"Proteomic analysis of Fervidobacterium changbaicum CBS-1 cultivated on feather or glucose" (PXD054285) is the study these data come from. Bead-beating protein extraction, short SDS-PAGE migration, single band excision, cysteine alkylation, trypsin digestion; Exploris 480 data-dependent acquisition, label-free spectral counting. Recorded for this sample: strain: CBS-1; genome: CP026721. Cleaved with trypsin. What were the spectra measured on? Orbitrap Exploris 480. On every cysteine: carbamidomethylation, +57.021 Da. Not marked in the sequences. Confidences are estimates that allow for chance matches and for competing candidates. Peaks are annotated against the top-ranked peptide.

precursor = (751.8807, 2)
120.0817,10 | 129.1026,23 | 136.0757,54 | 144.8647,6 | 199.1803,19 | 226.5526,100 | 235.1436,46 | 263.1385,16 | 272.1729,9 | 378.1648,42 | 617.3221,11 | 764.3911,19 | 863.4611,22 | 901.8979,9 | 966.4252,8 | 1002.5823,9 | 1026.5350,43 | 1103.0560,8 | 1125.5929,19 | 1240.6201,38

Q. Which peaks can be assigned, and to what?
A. {"136.08": "imm. Y", "235.14": "a(2)", "378.16": "b(3)", "1240.62": "y(10)", "863.46": "y(7)", "1125.59": "y(9)", "764.39": "y(6)", "263.14": "b(2)", "617.32": "y(5)", "120.08": "imm. F"}

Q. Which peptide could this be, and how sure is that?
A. YVDVYVFEELAR (prob. 99%)

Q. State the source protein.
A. ABC transporter substrate-binding protein (CBS1_05495, A0ABX5QRX1), residues 84 to 95.